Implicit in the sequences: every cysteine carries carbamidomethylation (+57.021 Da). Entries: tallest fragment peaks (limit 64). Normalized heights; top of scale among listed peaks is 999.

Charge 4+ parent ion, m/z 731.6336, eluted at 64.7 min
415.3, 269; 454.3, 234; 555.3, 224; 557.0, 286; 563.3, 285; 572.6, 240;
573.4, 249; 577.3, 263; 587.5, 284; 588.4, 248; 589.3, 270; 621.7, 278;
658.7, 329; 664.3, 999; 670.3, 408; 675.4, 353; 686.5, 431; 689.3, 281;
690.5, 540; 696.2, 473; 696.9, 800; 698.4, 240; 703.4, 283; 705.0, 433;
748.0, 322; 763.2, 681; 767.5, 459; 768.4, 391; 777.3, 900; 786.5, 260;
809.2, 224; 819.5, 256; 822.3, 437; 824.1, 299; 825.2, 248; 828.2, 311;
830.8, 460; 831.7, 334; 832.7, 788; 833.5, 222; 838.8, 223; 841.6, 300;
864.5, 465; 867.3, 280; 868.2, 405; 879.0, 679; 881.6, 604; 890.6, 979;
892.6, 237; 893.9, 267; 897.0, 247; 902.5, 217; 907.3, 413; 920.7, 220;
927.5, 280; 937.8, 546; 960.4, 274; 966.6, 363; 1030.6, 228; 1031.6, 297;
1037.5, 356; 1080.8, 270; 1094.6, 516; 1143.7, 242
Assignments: 415.3 is b4, 577.3 is y5, 621.7 is b12++, 664.3 is y6, 696.2 is y13++, 763.2 is y7, 767.5 is b14++, 777.3 is y14++, 841.6 is y15++, 864.5 is y8, 881.6 is b16++, 937.8 is b17++, 966.6 is b18++, 1030.6 is b10 or b19++, 1031.6 is y10-H2O, 1143.7 is b11
Matches:
* SVEVPKESSSLVQYDLIGQTVSSETIK (99%)
Molecular formula: C127H211N31O47 | Monoisotopic mass: 2922.5074 Da | Explained intensity: 30% | Stretches of unproven order: S1-V4, P5-L11, D15-L16, S23-K27

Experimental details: The study's record names Mus musculus and Rattus norvegicus. Experimental condition: material: brain membrane fraction; treatment: affinity purification with anti-GBRA1; method: Orbitrap Elite, CID top10. Proteolysis: trypsin. Fragment masses are of low resolution, good to about 0.5 m/z.